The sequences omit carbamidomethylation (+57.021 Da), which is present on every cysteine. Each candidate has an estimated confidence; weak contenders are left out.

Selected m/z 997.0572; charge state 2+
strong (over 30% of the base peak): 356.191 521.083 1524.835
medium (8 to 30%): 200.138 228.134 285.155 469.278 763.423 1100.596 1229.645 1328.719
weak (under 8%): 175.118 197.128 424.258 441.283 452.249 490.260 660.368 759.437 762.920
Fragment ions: 175.12 y(1), 197.13 internal PV, 200.14 a(2), 228.13 b(2), 285.16 b(3), 356.19 b(4), 441.28 a(5), 452.25 b(5)-NH3, 469.28 b(5), 490.26 y(4), 660.37 y(6), 759.44 y(7), 762.92 y(15) 2+, 763.42 y(15) 2+ isotope, 1100.60 y(11), 1229.65 y(12), 1328.72 y(13), 1524.84 y(15)
Assignment: NIGALPVVEGGQVVGIVSER
P(correct): 0.99
Elemental formula: C87H149N25O28
Theoretical neutral mass: 1992.1004 Da
Mass error: -0.3 ppm
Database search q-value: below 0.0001
Protein: CBS domain-containing protein (PP_0202, Q88RD0)
Observed mass: 1992.100 Da
Order not shown by the fragments: N1-I2, P6-V7, G10-V13, G15-I16, V17-E19

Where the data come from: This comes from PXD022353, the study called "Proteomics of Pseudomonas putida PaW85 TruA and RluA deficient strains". This sample is of Pseudomonas putida KT2440 origin. Sample details: strain: PaW85 (KT2440 isogenic); material: whole cells; genotype: wild type; medium: M9 glucose + casamino acids; time: mid-log phase. The proteins were cleaved with trypsin. For these measurements the instrument was LTQ Orbitrap XL.